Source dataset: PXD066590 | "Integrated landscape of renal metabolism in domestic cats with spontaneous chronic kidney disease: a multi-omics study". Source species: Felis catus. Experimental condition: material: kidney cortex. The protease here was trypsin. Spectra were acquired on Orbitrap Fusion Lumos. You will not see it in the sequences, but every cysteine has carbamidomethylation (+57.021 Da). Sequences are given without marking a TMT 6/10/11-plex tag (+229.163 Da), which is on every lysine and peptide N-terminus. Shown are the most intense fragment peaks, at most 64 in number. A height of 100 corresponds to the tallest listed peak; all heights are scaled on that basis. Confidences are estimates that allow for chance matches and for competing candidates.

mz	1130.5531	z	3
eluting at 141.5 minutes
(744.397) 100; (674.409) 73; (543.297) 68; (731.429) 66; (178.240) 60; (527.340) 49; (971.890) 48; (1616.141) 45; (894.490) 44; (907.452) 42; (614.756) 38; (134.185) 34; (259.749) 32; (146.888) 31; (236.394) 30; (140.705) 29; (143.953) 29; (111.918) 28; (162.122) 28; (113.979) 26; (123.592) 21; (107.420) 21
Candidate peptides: {"SPIFGPQEVSSVEGGSASITCYYPATSVNR": "60%"}
Neutral mass: 3388.637 Da
Peak labels: 527.340 [b(3)]; 674.409 [b(4)]; 731.429 [b(5)]; 744.397 [y(7)]; 907.452 [y(8)]